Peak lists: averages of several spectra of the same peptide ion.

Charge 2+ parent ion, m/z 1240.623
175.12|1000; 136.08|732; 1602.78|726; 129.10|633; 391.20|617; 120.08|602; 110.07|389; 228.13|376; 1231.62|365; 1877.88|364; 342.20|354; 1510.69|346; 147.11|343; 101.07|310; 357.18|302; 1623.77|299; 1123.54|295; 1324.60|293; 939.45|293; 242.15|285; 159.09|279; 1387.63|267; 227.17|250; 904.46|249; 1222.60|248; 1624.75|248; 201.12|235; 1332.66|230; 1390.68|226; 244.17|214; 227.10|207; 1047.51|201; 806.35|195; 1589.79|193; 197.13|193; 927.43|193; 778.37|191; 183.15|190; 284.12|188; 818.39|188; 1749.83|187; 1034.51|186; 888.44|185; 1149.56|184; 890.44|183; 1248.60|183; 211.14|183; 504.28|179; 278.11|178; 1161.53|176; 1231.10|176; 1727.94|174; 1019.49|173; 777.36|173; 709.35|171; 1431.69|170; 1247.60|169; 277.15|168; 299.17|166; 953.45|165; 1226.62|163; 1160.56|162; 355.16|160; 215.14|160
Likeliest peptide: LIDLQFF[+0.9840]PDLQSELMQGITDR 90%
Elemental formula: C111H174N26O36S
Matched intensity: 29%
Bond coverage: 7 of 20
Peak labels: 101.07: Imm-Q, 120.08: Imm-F, 175.12: y1, 227.17: b2, 299.17: internal QGI, 342.20: b3, 357.18: internal DLQ, 391.20: y3, 504.28: y4, 1149.56: y10, 1231.62: precursor-H2O 2+, 1602.78: y14

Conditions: The sample derives from Escherichia coli. For these spectra the fragmentation method was HCD.